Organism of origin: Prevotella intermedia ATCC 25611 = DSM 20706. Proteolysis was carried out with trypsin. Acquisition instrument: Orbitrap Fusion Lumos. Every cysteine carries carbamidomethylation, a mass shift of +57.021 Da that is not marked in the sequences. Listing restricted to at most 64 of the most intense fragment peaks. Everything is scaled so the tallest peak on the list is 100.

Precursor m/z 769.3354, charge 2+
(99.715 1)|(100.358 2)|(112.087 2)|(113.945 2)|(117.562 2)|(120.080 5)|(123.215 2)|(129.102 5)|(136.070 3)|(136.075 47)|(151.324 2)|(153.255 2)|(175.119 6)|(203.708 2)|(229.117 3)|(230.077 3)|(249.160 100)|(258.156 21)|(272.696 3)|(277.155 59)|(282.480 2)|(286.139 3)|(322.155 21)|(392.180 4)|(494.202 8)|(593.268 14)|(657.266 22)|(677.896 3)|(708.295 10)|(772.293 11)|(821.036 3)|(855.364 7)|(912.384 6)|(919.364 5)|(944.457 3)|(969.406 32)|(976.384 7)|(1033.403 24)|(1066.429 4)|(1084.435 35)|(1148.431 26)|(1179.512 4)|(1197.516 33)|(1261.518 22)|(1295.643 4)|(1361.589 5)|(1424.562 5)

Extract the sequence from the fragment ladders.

Precursor neutral mass is 1536.656 Da (m/z 769.3354, charge state 2+).

Stepping through the y ions from the C-terminus, beginning from water plus a proton (19.018):
y1 175.119: +156.101 = R
y2 322.155: +147.036 = M(+15.99)
y4 494.202: +172.047 = possibly D + G
y5 657.266: +163.064 = Y
y6 772.293: +115.027 = D
y7 919.364: +147.071 = F
y8 976.384: +57.020 = G
y9 1033.403: +57.019 = G
y10 1148.431: +115.028 = maybe D
y11 1261.518: +113.087 = L/I
Final y -> MH+: 276.15 = possibly L/I + Y

So far the sequence reads [276.15]L[115.028]GGFDY[172.047]M(ox)R, with masses in place of the unread parts. L is written for L/I.

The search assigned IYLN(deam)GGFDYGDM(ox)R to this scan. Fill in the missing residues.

IY accounts for the 276.15 gap (calc. 276.147).
N(deam) accounts for the 115.028 gap (calc. 115.027).
GD accounts for the 172.047 gap (calc. 172.048).
Whole peptide: calculated 1536.655 Da, measured 1536.656.

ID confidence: near certain
Fragment matches: imm(R-NH3) at 112.087 | imm(F) at 120.080 | imm(Y) at 136.075 | y(1) at 175.119 | int(LN(deam)) at 229.117 | int(N(deam)GG) at 230.077 | a(2) at 249.160 | y(2)-CH4SO at 258.156 | b(2) at 277.155 | int(LN(deam)G) at 286.139 | y(2) at 322.155 | int(YLN(deam)) at 392.180 | y(4) at 494.202 | y(5)-CH4SO at 593.268 | y(5) at 657.266 | y(6)-CH4SO at 708.295 | y(6) at 772.293 | y(7)-CH4SO at 855.364 | y(8)-CH4SO at 912.384 | y(7) at 919.364 | y(9)-CH4SO at 969.406 | y(8) at 976.384 | y(9) at 1033.403 | y(10)-CH4SO at 1084.435 | y(10) at 1148.431 | y(11)-CH4SO at 1197.516 | y(11) at 1261.518